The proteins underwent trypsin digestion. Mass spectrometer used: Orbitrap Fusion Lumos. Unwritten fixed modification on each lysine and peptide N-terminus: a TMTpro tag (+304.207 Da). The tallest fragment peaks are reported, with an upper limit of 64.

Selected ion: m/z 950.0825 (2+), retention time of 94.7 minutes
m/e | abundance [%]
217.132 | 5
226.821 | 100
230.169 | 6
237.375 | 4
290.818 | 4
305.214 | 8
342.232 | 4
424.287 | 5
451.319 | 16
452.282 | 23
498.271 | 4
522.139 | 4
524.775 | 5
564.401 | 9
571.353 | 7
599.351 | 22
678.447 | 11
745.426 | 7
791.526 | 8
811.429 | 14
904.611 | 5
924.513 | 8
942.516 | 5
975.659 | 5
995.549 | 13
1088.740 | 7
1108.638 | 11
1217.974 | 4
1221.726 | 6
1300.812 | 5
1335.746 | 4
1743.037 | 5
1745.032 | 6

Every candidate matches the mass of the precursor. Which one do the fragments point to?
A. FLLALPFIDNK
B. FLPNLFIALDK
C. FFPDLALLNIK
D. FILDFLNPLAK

FFPDLALLNIK, listed as C. Series b and y, matched ions: 4 for A, 2 for B, 16 for C and 4 for D.

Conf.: firm, 99%
Interpreted peaks:
451.319 → y1
564.401 → y2
678.447 → y3
791.526 → y4
904.611 → y5
975.659 → y6
1088.740 → y7
1300.812 → y9
452.282 → b1
599.351 → b2
811.429 → b4
924.513 → b5
995.549 → b6
1108.638 → b7
1221.726 → b8
1335.746 → b9
424.287 → a1
571.353 → a2
305.214 → cleaved tag